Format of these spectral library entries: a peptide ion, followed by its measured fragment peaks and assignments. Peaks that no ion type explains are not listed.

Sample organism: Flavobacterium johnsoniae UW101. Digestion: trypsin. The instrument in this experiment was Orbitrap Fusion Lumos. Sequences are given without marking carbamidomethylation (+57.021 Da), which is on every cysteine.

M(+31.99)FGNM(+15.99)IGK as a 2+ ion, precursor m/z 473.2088
782.38 <2> [y7] 718.38 <3> [y7-CH4SO]
635.31 <33> [y6] 629.20 <2> [b5]
618.29 <2> [y6-NH3] 578.29 <4> [y5]
571.32 <25> [y6-CH4SO] 565.20 <2> [b5-CH4SO]
514.29 <2> [y5-CH4SO] 482.17 <1> [b4]
464.25 <3> [y4] 432.19 <2> [int GNM(+15.99)I]
400.25 <2> [y4-CH4SO] 391.69 <1> [y7²⁺]
368.12 <2> [b3] 319.11 <12> [int GNM(+15.99)]
317.22 <8> [y3] 311.10 <9> [b2]
283.11 <100> [a2] 262.08 <2> [int NM(+15.99)]
204.13 <16> [y2] 186.12 <3> [y2-H2O]
172.07 <1> [int GN] 147.11 <5> [y1]
136.04 <4> [a1] 130.09 <3> [y1-NH3]
129.10 <8> [y1-H2O] 120.08 <13> [imm(F)]
How sure: 0.90